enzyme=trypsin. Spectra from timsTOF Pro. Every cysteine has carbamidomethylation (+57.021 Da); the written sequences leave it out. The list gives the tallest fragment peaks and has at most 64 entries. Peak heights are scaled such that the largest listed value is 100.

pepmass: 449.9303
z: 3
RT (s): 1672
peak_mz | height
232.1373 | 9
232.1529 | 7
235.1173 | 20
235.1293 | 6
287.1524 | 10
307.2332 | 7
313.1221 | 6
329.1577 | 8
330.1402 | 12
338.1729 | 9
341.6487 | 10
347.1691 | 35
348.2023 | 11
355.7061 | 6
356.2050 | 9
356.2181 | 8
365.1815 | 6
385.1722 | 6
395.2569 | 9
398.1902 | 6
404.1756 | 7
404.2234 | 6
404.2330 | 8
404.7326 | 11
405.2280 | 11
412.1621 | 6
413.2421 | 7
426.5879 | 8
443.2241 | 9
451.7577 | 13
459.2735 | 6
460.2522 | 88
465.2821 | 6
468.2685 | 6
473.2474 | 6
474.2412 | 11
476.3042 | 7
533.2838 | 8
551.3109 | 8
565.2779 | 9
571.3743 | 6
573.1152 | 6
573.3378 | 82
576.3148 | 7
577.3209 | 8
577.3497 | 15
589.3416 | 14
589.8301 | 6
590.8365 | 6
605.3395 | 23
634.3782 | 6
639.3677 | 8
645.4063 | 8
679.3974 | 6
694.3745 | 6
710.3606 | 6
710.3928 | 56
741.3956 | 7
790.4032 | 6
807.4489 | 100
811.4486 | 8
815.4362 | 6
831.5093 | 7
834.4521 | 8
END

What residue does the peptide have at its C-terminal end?
The residue is arginine (R).

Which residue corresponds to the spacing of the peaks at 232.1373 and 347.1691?
The two peaks differ by 115.0318; this matches asparagine (N) with deamidation, residue mass 115.0269.

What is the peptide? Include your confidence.
AVLEKPHIIN(deam)GR - high

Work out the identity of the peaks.
y2 (232.1373), internal PH (235.1173), y3-H2O (329.1577), y3-NH3 (330.1402), y3 (347.1691), internal PHI (348.2023), y6(2+) (355.7061), y7(2+) (404.2234), b4 (413.2421), y4-NH3 (443.2241), y4 (460.2522), y8(2+) (468.2685), y5 (573.3378), internal PHIIN(deam) (576.3148), y10(2+) (589.3416), y6 (710.3928), y7 (807.4489)

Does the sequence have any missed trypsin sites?
It has none.